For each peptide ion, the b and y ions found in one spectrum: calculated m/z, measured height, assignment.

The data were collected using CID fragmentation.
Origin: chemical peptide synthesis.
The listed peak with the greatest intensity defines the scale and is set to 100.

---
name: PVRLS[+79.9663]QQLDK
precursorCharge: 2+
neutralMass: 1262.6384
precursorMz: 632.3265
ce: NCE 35
MZ: [501.76, 534.27, 559.27, 583.80, 1117.54]
y: [4, 5, 1, 100, 1]
assignment: ["b8 2+", "y8 2+", "b9 2+", "y9 2+", "b9"]

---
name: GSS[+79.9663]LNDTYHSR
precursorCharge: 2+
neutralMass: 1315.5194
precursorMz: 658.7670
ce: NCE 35
MZ: [262.15, 312.06, 399.21, 446.70, 503.24, 539.19, 562.27, 586.74, 630.26, 663.32, 778.35, 892.39, 1005.47, 1055.38]
y: [10, 2, 11, 3, 100, 6, 12, 20, 55, 7, 14, 20, 32, 6]
assignment: ["y2", "b3", "y3", "y7 2+", "y8 2+", "b5", "y4", "y9 2+", "y10 2+", "y5", "y6", "y7", "y8", "b9"]

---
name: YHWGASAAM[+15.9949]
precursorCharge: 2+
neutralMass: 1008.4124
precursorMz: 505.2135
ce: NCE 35
MZ: [166.05, 237.09, 272.62, 301.13, 308.13, 387.17, 395.16, 422.69, 423.68, 466.20, 487.21, 523.22, 544.23, 615.27, 702.30, 709.30, 773.34, 844.37, 846.36]
y: [28, 25, 2, 15, 10, 2, 24, 9, 6, 10, 81, 7, 7, 27, 16, 38, 36, 100, 7]
assignment: ["y1", "y2", "b4 2+", "b2", "y3", "b7 2+", "y4", "b8 2+", "y8 2+", "y5", "b3", "y6", "b4", "b5", "b6", "y7", "b7", "b8", "y8"]

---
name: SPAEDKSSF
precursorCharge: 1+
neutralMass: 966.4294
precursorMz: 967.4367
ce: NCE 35
MZ: [385.17, 468.25, 500.20, 583.27, 628.29, 712.31, 715.33, 783.35, 802.36, 880.40]
y: [27, 26, 62, 43, 100, 41, 70, 30, 62, 7]
assignment: ["b4", "y4", "b5", "y5", "b6", "y6", "b7", "y7", "b8", "y8"]

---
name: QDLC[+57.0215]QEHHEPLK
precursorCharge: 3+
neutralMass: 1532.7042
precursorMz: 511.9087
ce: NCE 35
MZ: [244.09, 312.18, 357.18, 380.71, 445.23, 486.29, 509.26, 589.27, 623.35, 645.82, 694.31, 703.33, 760.41]
y: [3, 14, 41, 31, 14, 7, 7, 100, 14, 59, 34, 17, 7]
assignment: ["b2", "y5 2+", "b3", "y6 2+", "y7 2+", "y4", "y8 2+", "y9 2+", "y5", "y10 2+", "b11 2+", "y11 2+", "y6"]

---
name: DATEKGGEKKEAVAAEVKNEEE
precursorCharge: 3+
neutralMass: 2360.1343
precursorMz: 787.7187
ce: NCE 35
MZ: [277.10, 288.12, 417.16, 520.19, 522.77, 545.26, 587.29, 602.28, 622.81, 648.28, 659.30, 672.34, 707.86, 723.36, 743.38, 747.35, 807.90, 857.44, 876.39, 880.44, 908.95, 916.44, 921.48, 947.43, 973.00, 978.51, 1018.47, 1037.52, 1043.03, 1044.53, 1088.04, 1107.55, 1117.54, 1173.57, 1188.57, 1244.61, 1317.62, 1343.68]
y: [2, 1, 3, 5, 12, 1, 11, 4, 15, 24, 7, 100, 48, 9, 42, 31, 40, 52, 27, 3, 31, 8, 18, 47, 16, 9, 53, 4, 40, 11, 3, 57, 14, 1, 8, 2, 5, 2]
assignment: ["y2", "b3", "b4", "y4", "b10 2+", "b5", "b11 2+", "b6", "b12 2+", "y5", "b7", "b13 2+", "b14 2+", "y13 2+", "b15 2+", "y6", "b16 2+", "b17 2+", "y7", "y16 2+", "y17 2+", "b9", "b18 2+", "y8", "y18 2+", "b19 2+", "y9", "y19 2+", "b20 2+", "b10", "y20 2+", "b21 2+", "y10", "b11", "y11", "b12", "y12", "b13"]

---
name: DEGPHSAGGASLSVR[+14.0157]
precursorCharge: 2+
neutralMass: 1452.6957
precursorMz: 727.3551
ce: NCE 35
MZ: [288.20, 302.10, 375.24, 376.15, 399.15, 483.70, 488.32, 528.28, 536.21, 575.35, 576.81, 605.32, 623.24, 646.39, 669.84, 694.28, 703.41, 751.30, 760.43, 808.32, 831.47, 879.36, 918.50, 966.39, 1055.56, 1079.48, 1152.61, 1166.51, 1209.63, 1265.58]
y: [2, 1, 7, 1, 1, 2, 5, 26, 18, 14, 26, 100, 22, 7, 83, 29, 17, 6, 75, 3, 64, 7, 72, 2, 9, 3, 2, 2, 2, 3]
assignment: ["y2", "b3", "y3", "b8 2+", "b4", "b11 2+", "y4", "y11 2+", "b5", "y5", "y12 2+", "y13 2+", "b6", "y6", "y14 2+", "b7", "y7", "b8", "y8", "b9", "y9", "b10", "y10", "b11", "y11", "b12", "y12", "b13", "y13", "b14"]

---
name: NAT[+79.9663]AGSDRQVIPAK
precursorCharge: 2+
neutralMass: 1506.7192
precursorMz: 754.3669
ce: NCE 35
MZ: [315.20, 367.10, 406.26, 428.29, 527.36, 535.80, 571.32, 582.19, 597.27, 645.80, 655.41, 661.83, 681.31, 697.22, 811.51, 853.32, 926.54, 981.38, 1013.57, 1070.60, 1080.45, 1141.63, 1193.53, 1361.62]
y: [49, 3, 1, 11, 2, 4, 55, 2, 3, 2, 2, 10, 2, 100, 14, 1, 2, 2, 1, 9, 7, 7, 44, 2]
assignment: ["y3", "b3", "y7 2+", "y4", "y5", "y10 2+", "y11 2+", "b6", "b11 2+", "b12 2+", "y6", "y12 2+", "b13 2+", "b7", "y7", "b8", "y8", "b9", "y9", "y10", "b10", "y11", "b11", "b13"]

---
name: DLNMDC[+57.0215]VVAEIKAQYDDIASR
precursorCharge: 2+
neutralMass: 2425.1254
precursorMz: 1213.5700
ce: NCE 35
MZ: [446.27, 474.20, 561.30, 589.23, 640.34, 676.33, 694.83, 730.35, 740.38, 749.26, 789.91, 839.39, 848.33, 919.46, 933.42, 947.40, 967.45, 976.97, 990.94, 1018.43, 1038.49, 1042.49, 1047.48, 1099.51, 1126.51, 1147.48, 1156.06, 1166.58, 1260.56, 1279.66, 1408.71, 1459.69, 1479.74, 1578.81, 1587.75, 1677.88, 1750.81, 1837.91, 1865.84, 1952.94, 1980.87]
y: [21, 3, 27, 3, 2, 7, 1, 3, 6, 4, 5, 28, 9, 45, 2, 12, 28, 10, 5, 9, 100, 8, 2, 13, 2, 24, 64, 85, 14, 70, 41, 21, 91, 62, 16, 13, 4, 8, 32, 8, 23]
assignment: ["y4", "b4", "y5", "b5", "y11 2+", "y6", "b12 2+", "b13 2+", "y13 2+", "b6", "y14 2+", "y7", "b7", "y16 2+", "b16 2+", "b8", "y8", "y17 2+", "b17 2+", "b9", "y9", "y18 2+", "b18 2+", "y19 2+", "b20 2+", "b10", "y20 2+", "y10", "b11", "y11", "y12", "b13", "y13", "y14", "b14", "y15", "b15", "y16", "b16", "y17", "b17"]

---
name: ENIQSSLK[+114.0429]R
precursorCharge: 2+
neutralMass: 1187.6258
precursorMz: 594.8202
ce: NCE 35
MZ: [175.12, 244.09, 309.19, 357.18, 416.74, 417.26, 473.28, 485.24, 507.76, 530.34, 572.27, 617.37, 659.30, 704.40, 772.38, 832.46, 945.55, 1014.52, 1059.59]
y: [15, 26, 1, 17, 3, 50, 85, 21, 8, 40, 30, 54, 6, 100, 7, 47, 15, 12, 3]
assignment: ["y1", "b2", "y4 2+", "b3", "y6 2+", "y2", "y7 2+", "b4", "b8 2+", "y3", "b5", "y4", "b6", "y5", "b7", "y6", "y7", "b8", "y8"]

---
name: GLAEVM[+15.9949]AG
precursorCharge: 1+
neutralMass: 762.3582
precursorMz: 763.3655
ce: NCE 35
MZ: [294.11, 371.19, 393.18, 470.26, 522.22, 593.26, 617.30, 688.33]
y: [10, 4, 15, 21, 4, 12, 57, 100]
assignment: ["y3", "b4", "y4", "b5", "y5", "y6", "b6", "b7"]

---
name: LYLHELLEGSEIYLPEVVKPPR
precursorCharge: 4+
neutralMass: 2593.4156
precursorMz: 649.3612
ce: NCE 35
MZ: [199.47, 249.16, 277.15, 348.23, 369.22, 385.22, 390.24, 399.90, 412.75, 437.60, 441.76, 461.28, 480.61, 497.32, 506.28, 509.62, 517.82, 527.30, 528.63, 534.79, 571.65, 578.31, 596.39, 599.35, 609.34, 642.83, 656.34, 690.05, 695.46, 699.37, 720.42, 735.74, 763.93, 769.42, 773.43, 780.90, 792.44, 807.44, 824.50, 827.78, 837.44, 856.96, 882.51, 913.51, 921.55, 1011.55, 1034.64, 1068.57, 1155.60, 1284.65]
y: [1, 3, 3, 1, 5, 2, 1, 2, 1, 5, 2, 18, 4, 3, 5, 5, 38, 3, 4, 9, 6, 14, 4, 100, 3, 2, 23, 14, 2, 25, 20, 1, 7, 6, 4, 12, 16, 1, 2, 2, 5, 4, 9, 1, 7, 8, 1, 4, 2, 5]
assignment: ["y5 3+", "y4 2+", "b2", "y6 2+", "y3", "b6 2+", "b3", "y10 3+", "y7 2+", "y11 3+", "b7 2+", "y8 2+", "y12 3+", "y4", "b8 2+", "y13 3+", "y9 2+", "b4", "y14 3+", "b9 2+", "y15 3+", "b10 2+", "y5", "y10 2+", "y16 3+", "b11 2+", "b5", "y18 3+", "y6", "b12 2+", "y12 2+", "y19 3+", "y13 2+", "b6", "y20 3+", "b13 2+", "y14 2+", "b21 3+", "y7", "y21 3+", "b14 2+", "y15 2+", "b7", "y16 2+", "y8", "b8", "y9", "b9", "b10", "b11"]